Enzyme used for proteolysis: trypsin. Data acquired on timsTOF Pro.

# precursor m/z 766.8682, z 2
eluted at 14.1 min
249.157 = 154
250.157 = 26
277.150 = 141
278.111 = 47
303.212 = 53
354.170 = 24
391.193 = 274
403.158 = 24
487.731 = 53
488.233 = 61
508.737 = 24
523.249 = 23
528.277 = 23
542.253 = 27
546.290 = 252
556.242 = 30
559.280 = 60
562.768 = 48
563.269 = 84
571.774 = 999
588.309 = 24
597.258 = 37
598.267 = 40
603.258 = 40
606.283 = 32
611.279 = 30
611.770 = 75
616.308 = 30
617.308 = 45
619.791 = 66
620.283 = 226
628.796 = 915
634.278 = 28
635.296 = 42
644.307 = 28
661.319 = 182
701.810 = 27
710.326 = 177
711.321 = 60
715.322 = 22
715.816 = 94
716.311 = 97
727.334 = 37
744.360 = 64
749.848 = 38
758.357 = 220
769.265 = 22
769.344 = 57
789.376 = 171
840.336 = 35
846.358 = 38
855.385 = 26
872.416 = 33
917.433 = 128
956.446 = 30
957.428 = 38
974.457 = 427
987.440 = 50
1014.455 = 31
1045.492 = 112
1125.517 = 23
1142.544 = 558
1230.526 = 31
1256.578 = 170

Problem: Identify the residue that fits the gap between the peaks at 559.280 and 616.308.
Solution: A difference of 57.028 is observed; it matches glycine (G), residue mass 57.021.

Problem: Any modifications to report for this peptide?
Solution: No, none to report.

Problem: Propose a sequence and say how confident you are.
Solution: LYNPAGQQDQDRK 99%

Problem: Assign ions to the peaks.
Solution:
a2: 249.157
b2: 277.150
int. YN: 278.111
y2: 303.212
int. PAGQ: 354.170
b3: 391.193
y8^2+: 487.731
y8^2+ 13C: 488.233
y9^2+: 523.249
b5-NH3: 542.253
y4: 546.290
b5: 559.280
y10-H2O^2+: 562.768
y10^2+: 571.774
a6: 588.309
int. PAGQQD: 597.258
b6: 616.308
y11-H2O^2+: 619.791
y11-NH3^2+: 620.283
y11^2+: 628.796
y5: 661.319
y12-NH3^2+: 701.810
y12^2+: 710.326
b7-NH3: 727.334
b7: 744.360
precursor-NH3^2+: 758.357
y6: 789.376
b8-NH3: 855.385
b8: 872.416
y7: 917.433
y8-H2O: 956.446
y8-NH3: 957.428
y8: 974.457
b9: 987.440
y9: 1045.492
y10-NH3: 1125.517
y10: 1142.544
b11: 1230.526
y11: 1256.578